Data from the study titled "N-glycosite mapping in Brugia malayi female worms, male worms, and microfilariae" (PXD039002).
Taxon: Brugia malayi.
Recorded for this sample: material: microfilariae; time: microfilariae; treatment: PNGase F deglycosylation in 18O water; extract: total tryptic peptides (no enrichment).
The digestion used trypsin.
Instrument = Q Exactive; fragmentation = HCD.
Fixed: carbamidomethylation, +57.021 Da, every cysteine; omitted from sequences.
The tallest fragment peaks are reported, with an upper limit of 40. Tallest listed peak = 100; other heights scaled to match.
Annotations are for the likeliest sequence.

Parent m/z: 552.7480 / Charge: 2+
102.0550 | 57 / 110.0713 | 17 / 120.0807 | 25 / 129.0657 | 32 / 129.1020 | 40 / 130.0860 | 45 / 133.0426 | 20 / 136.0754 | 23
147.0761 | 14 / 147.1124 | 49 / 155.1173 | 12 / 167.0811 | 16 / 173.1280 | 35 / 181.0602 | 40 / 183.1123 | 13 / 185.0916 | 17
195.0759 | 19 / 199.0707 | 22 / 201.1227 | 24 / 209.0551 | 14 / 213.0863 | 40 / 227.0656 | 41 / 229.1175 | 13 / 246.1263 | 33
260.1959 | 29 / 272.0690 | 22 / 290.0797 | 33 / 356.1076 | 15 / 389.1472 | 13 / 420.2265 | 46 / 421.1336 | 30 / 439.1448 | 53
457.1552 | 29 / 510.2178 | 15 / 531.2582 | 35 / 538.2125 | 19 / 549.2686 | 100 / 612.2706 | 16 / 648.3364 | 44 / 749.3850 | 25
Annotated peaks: 147.1124: y1 +K, 260.1959: y2 +I, 420.2265: y3 +C, 549.2686: y4 +E, 648.3364: y5 +V, 749.3850: y6 +T, 227.0656: b2 +[-17.0265]-QD, 356.1076: b3 +E, 457.1552: b4 +T, 129.1020: y1-H2O, 130.0860: y1-NH3, 531.2582: y4-H2O, 209.0551: b2-H2O, 439.1448: b4-H2O, 538.2125: b5-H2O, 199.0707: a2, 173.1280: int(TV-CO), 183.1123: int(TV-H2O), 201.1227: int(TV), 229.1175: int(VE), 272.0690: int(EC-H2O), 290.0797: int(EC), 389.1472: int(VEC), 102.0550: Imm-E, 133.0426: Imm-C(cam)
Best candidate: [-17.0265]-QDETVECIK, 0.99
PTMs: cyclisation to pyroglutamate on the N-terminus
Calculated monoisotopic mass: 1103.4805 Da
Precursor error: +0.9 ppm
Bonds covered: 7 of 8
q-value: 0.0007
Measured neutral mass: 1103.481 Da
Residues the ladder does not order: Q1-D2